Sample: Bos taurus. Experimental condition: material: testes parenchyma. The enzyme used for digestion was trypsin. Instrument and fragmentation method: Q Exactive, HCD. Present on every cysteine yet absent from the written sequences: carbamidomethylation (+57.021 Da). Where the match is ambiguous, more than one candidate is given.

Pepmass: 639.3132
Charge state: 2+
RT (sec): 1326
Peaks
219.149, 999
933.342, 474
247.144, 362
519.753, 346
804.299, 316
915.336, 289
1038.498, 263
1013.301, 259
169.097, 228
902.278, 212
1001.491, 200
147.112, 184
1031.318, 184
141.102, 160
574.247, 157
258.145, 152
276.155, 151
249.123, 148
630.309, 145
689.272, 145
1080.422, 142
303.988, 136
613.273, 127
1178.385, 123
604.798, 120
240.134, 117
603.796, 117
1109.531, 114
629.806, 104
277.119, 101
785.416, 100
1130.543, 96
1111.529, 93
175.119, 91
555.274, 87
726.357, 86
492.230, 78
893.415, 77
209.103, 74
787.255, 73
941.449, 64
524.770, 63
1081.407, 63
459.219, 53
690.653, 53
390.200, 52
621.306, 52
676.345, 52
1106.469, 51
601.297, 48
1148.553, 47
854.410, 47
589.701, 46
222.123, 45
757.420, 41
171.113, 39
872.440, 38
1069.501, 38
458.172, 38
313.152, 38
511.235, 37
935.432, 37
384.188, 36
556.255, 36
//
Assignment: APAPSQLGEHDR [99%]
Intensity explained: 26% | Cleavages seen: 9 of 11 | Species: Bos taurus | Order not fixed by the main ion series: E9-D11
Explained peaks: y9(2+) (519.753); y9 (1038.498); b2 (169.097); a2 (141.102); p-18(2+) (630.309); y5 (613.273); b3 (240.134); y11(2+) (603.796); y10 (1109.531); y1 (175.119); y10(2+) (555.274); y6 (726.357); y8 (941.449); y7 (854.410); b3-18 (222.123); internal-PSQ (313.152); y9-17(2+) (511.235); internal-APSQ (384.188); y4 (556.255)